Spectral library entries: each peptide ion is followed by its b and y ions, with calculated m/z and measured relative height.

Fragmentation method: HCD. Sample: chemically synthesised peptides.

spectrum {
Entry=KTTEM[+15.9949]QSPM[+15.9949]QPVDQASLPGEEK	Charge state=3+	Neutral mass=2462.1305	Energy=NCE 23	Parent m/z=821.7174
m/z	Rel. Int.	assignment
147.113	0.02	y1
230.150	0.02	b2
276.155	0.05	y2
411.687	0.01	b7++
460.240	0.02	b4
462.219	0.04	y4
479.746	0.02	y9++
533.731	0.12	b9++
537.259	0.02	y10++
559.272	0.78	y5
597.760	0.30	b10++
607.276	0.03	b5
635.320	0.57	y12++
646.286	0.08	b11++
672.356	0.12	y6
695.821	0.15	b12++
699.349	0.07	y13++
735.334	0.10	b6
753.334	0.08	b13++
759.388	0.35	y7
817.363	0.10	b14++
821.393	0.60	y15++
822.366	1.00	b7
830.425	0.24	y8
852.882	0.19	b15++
864.909	0.04	y16++
896.398	0.05	b16++
919.419	0.02	b8
952.940	0.09	b17++
958.484	0.15	y9
1002.456	0.04	y18++
1066.454	0.18	b9
1073.511	0.40	y10
1094.498	0.01	b20++
1172.579	0.07	y11
1194.513	0.33	b10
1269.632	0.42	y12
1390.634	0.03	b12
1397.691	0.02	y13
1505.661	0.02	b13
}

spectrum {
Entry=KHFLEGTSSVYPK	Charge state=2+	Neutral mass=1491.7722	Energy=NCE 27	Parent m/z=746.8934
m/z	Rel. Int.	assignment
147.113	0.02	y1
244.166	0.51	y2
266.161	0.19	b2
407.229	0.12	y3
413.230	0.09	b3
526.314	0.02	b4
655.356	0.10	b5
673.841	0.04	b12++
682.846	1.00	y12++
838.430	0.13	y8
967.473	0.11	y9
1080.557	0.22	y10
1086.558	0.08	b10
1227.626	0.30	y11
1249.621	0.28	b11
1364.684	0.03	y12
}

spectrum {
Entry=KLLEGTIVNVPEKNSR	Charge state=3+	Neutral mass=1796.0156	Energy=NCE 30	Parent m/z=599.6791
m/z	Rel. Int.	assignment
175.119	0.03	y1
242.186	0.05	b2
252.648	0.01	y4++
355.270	0.04	b3
365.696	0.43	y6++
376.194	0.04	y3
415.230	0.05	y7++
427.771	0.03	b8++
472.251	0.03	y8++
484.313	0.03	b4
484.792	0.03	b9++
504.289	0.07	y4
521.786	0.05	y9++
534.327	0.02	b10++
578.328	0.05	y10++
628.852	0.02	y11++
633.331	0.06	y5
642.382	0.07	b6
657.362	0.17	y12++
721.884	0.14	y13++
730.384	1.00	y6
755.466	0.21	b7
778.426	0.33	y14++
829.453	0.08	y7
834.968	0.18	y15++
854.535	0.12	b8
943.496	0.17	y8
968.578	0.19	b9
1042.564	0.07	y9
1067.646	0.05	b10
}

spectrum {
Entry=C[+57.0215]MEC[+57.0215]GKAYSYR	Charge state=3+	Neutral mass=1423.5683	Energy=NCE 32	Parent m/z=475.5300
m/z	Rel. Int.	assignment
175.119	0.47	y1
292.078	0.12	b2
294.642	0.04	y4++
338.182	0.13	y2
394.208	0.12	y6++
421.121	0.12	b3
422.719	0.13	y7++
425.214	0.59	y3
502.735	0.67	y8++
567.256	0.40	y9++
581.152	0.03	b4
588.278	0.80	y4
632.776	0.48	y10++
659.315	1.00	y5
787.410	0.10	y6
844.431	0.34	y7
1004.462	0.12	y8
}

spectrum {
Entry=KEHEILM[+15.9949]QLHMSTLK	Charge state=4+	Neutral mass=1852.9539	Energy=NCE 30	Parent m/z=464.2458
m/z	Rel. Int.	assignment
147.113	1.00	y1
198.106	0.03	b3++
258.145	0.12	b2
260.197	0.26	y2
262.627	0.16	b4++
319.169	0.18	b5++
358.692	0.13	y6++
361.245	0.05	y3
375.711	0.09	b6++
395.204	0.41	b3
406.551	0.12	y10+++
415.234	0.16	y7++
444.246	0.59	y11+++
448.277	0.36	y4
449.229	0.20	b7++
479.263	0.12	y8++
513.258	0.12	b8++
524.246	0.45	b4
532.946	0.04	y13+++
552.781	0.67	y9++
569.800	0.04	b9++
569.957	0.09	b14+++
579.317	0.54	y5
609.323	0.66	y10++
637.330	0.28	b5
638.329	0.28	b10++
665.865	0.09	y11++
703.850	0.14	b11++
716.376	0.59	y6
829.460	0.24	y7
957.519	0.17	y8
}

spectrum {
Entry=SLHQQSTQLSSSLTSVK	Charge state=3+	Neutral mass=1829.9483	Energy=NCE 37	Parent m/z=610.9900
m/z	Rel. Int.	assignment
147.113	0.28	y1
201.123	0.17	b2
246.181	0.14	y2
297.653	0.05	b5++
333.213	0.35	y3
338.182	0.37	b3
341.169	0.04	b6++
391.693	0.04	b7++
434.261	0.38	y4
455.723	0.04	b8++
466.241	0.38	b4
512.265	0.05	b9++
547.345	0.17	y5
594.299	0.52	b5
599.297	0.04	b11++
634.377	0.35	y6
681.331	0.22	b6
721.409	0.52	y7
782.379	0.13	b7
808.441	1.00	y8
910.438	0.26	b8
921.525	0.33	y9
1049.584	0.05	y10
}

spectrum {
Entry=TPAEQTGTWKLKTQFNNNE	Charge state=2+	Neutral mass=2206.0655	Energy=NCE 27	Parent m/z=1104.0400
m/z	Rel. Int.	assignment
399.187	0.33	b4
490.189	0.33	y4
527.246	0.50	b5
628.294	0.33	b6
637.258	0.50	y5
786.363	0.17	b8
859.449	0.33	b15++
866.364	0.33	y7
904.950	0.33	y15++
916.471	0.50	b16++
969.471	0.33	y16++
972.442	0.17	b9
973.492	0.67	b17++
994.459	0.50	y8
1004.990	0.33	y17++
1030.513	1.00	b18++
1053.516	0.50	y18++
1100.537	0.33	b10
1107.543	0.50	y9
1213.621	0.50	b11
1235.638	0.33	y10
1341.716	0.50	b12
1421.717	0.33	y11
1570.822	0.33	b14
1579.786	0.17	y13
}

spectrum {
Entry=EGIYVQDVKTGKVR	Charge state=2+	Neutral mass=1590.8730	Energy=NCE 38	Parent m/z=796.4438
m/z	Rel. Int.	assignment
175.119	0.56	y1
187.071	0.55	b2
274.187	0.10	y2
300.155	0.62	b3
402.282	0.04	y3
459.304	0.24	y4
463.219	0.10	b4
515.804	0.08	y9++
560.352	0.35	y5
565.338	0.08	y10++
567.295	0.08	b10++
688.446	0.38	y6
787.515	0.62	y7
902.542	0.62	y8
1030.600	1.00	y9
1129.669	0.51	y10
1292.732	0.33	y11
}

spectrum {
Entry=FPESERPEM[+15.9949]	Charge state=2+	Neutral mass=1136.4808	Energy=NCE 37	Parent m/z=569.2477
m/z	Rel. Int.	assignment
166.053	0.26	y1
245.128	0.18	b2
295.096	0.02	y2
374.171	0.03	b3
392.149	0.17	y3
422.203	0.03	b7++
495.713	0.56	y8++
548.250	0.10	y4
677.292	0.11	y5
764.324	1.00	y6
843.400	0.03	b7
893.367	0.93	y7
990.420	0.24	y8
}

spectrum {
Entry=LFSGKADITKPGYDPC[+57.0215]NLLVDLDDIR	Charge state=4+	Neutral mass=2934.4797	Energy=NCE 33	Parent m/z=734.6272
m/z	Rel. Int.	assignment
175.119	0.15	y1
261.160	0.16	b2
288.203	0.83	y2
348.192	0.03	b3
403.230	0.16	y3
405.213	0.01	b4
423.222	0.02	y7++
518.257	0.15	y4
530.944	0.02	b15+++
533.308	0.04	b5
604.345	0.07	b6
622.301	0.02	b17+++
631.341	0.42	y5
659.996	0.04	b18+++
673.343	0.03	y11++
689.872	0.02	b13++
719.372	0.11	b7
746.368	0.79	y6
747.385	0.69	b14++
795.912	0.04	b15++
832.456	0.12	b8
845.436	1.00	y7
875.927	0.12	b16++
889.425	0.01	y15++
932.949	0.35	b17++
941.472	0.02	y25+++
958.520	0.46	y8
989.491	0.12	b18++
1046.033	0.02	b19++
1061.599	0.09	b10
1071.604	0.04	y9
1185.647	0.03	y10
1378.737	0.02	b13
1493.763	0.06	b14
}

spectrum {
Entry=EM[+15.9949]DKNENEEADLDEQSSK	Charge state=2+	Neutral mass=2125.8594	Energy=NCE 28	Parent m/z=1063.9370
m/z	Rel. Int.	assignment
147.113	0.07	y1
234.145	0.25	y2
277.085	0.11	b2
321.177	0.54	y3
449.235	0.39	y4
520.207	0.11	b4
578.278	1.00	y5
634.250	0.18	b5
693.305	0.61	y6
763.293	0.32	b6
806.389	0.93	y7
868.384	0.71	y15++
877.336	0.11	b7
921.416	0.61	y8
925.898	0.54	y16++
947.368	0.07	b16++
990.884	0.07	b17++
992.453	0.61	y9
999.416	0.29	y17++
1006.378	0.21	b8
1121.496	0.50	y10
1135.421	0.21	b9
1206.458	0.21	b10
1250.538	0.25	y11
1321.485	0.32	b11
1364.581	0.39	y12
1434.569	0.11	b12
1493.624	0.11	y13
1549.596	0.14	b13
1607.667	0.18	y14
}

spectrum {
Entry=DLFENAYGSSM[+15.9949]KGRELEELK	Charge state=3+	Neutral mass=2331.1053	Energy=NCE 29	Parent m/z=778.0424
m/z	Rel. Int.	assignment
147.113	0.27	y1
229.118	0.79	b2
260.197	0.34	y2
376.187	0.32	b3
389.239	0.06	y3
505.229	0.10	b4
518.282	0.05	y4
619.272	0.03	b5
631.366	0.05	y5
668.350	0.10	y11++
690.309	0.19	b6
711.867	0.10	y12++
740.377	0.69	y13++
821.909	0.87	y14++
857.427	0.48	y15++
914.449	1.00	y16++
973.531	0.06	y8
978.970	0.87	y17++
1036.965	0.06	b18++
1052.504	0.61	y18++
}

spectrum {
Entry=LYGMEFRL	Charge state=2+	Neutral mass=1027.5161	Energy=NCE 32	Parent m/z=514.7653
m/z	Rel. Int.	assignment
132.102	0.03	y1
277.155	0.06	b2
288.203	0.01	y2
334.176	0.05	b3
435.271	0.12	y3
458.223	0.01	y7++
564.314	0.08	y4
695.354	0.08	y5
752.376	1.00	y6
915.439	0.30	y7
}